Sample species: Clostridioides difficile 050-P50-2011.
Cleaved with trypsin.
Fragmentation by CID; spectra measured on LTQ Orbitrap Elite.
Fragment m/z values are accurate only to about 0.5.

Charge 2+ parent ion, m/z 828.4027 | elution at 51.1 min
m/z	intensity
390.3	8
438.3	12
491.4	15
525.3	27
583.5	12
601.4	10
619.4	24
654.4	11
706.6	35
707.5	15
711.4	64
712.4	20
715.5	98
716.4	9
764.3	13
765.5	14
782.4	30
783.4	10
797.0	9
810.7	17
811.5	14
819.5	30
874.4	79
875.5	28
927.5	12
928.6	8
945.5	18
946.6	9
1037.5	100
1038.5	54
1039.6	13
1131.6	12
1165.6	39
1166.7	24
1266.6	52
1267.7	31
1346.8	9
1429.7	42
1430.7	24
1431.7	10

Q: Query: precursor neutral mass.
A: 1654.791 Da, i.e. (m/z − 1.00728) × 2.

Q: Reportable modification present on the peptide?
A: The answer is no.

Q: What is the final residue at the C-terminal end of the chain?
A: K, lysine.

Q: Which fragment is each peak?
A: 438.3 -> y4, 525.3 -> y5, 654.4 -> y6, 711.4 -> y7, 874.4 -> y8, 1037.5 -> y9, 1165.6 -> y10, 583.5 -> y10++, 1266.6 -> y11, 1429.7 -> y12, 715.5 -> y12++, 390.3 -> b3, 491.4 -> b4, 619.4 -> b5, 782.4 -> b6, 945.5 -> b7, 1131.6 -> b9, 1346.8 -> b12, 706.6 -> y12-H2O++, 601.4 -> b5-H2O, 765.5 -> b6-NH3, 927.5 -> b7-H2O, 819.5 -> precursor-H2O++, 712.4 -> y7 isotope, 783.4 -> b6 isotope, 875.5 -> y8 isotope, 928.6 -> b7-H2O isotope, 946.6 -> b7 isotope, 1038.5 -> y9 isotope, 1166.7 -> y10 isotope, 1267.7 -> y11 isotope, 1430.7 -> y12 isotope

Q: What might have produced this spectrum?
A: LIYTQYYGESGAYK
Probability: 99%
Could also be: none in contention

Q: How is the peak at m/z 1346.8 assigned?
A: That's b12 at m/z 1346.8, in other words the first 12 residues (LIYTQYYGESGA), charge 1+.

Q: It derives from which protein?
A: Calcium-binding adhesion protein (SAMEA1402399_00753, A0AB74Q8X4), residues 1027 to 1040 (not unique: other genes encoding it, 6).

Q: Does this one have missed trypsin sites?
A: Zero.